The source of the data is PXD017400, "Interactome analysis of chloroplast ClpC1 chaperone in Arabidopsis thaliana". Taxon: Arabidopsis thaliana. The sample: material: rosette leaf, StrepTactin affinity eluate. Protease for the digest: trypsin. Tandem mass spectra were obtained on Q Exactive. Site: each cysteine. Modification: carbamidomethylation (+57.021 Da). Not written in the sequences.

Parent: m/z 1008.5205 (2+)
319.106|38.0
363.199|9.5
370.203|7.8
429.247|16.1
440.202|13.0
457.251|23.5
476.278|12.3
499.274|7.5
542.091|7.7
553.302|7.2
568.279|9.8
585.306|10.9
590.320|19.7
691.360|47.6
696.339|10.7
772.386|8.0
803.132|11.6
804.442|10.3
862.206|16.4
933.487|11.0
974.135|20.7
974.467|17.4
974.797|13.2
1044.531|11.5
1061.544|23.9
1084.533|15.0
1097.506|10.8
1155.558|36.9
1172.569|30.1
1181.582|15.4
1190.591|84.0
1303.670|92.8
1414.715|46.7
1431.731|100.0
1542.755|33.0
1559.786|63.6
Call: ASANLQQLEQEITNLESK [0.99]
Molecular formula: C84H142N24O33 | Precursor mass error: +4.6 ppm | Backbone bonds with an ion: 8 of 17 | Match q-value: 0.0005 | Precursor neutral mass: 2015.026 Da | Order not shown by the fragments: A1-L5, T13-K18
Labelled peaks: 691.360 y6 | 804.442 y7 | 933.487 y8 | 1061.544 y9 | 1190.591 y10 | 1303.670 y11 | 1431.731 y12 | 1559.786 y13 | 1172.569 y10-H2O | 1414.715 y12-NH3 | 1542.755 y13-NH3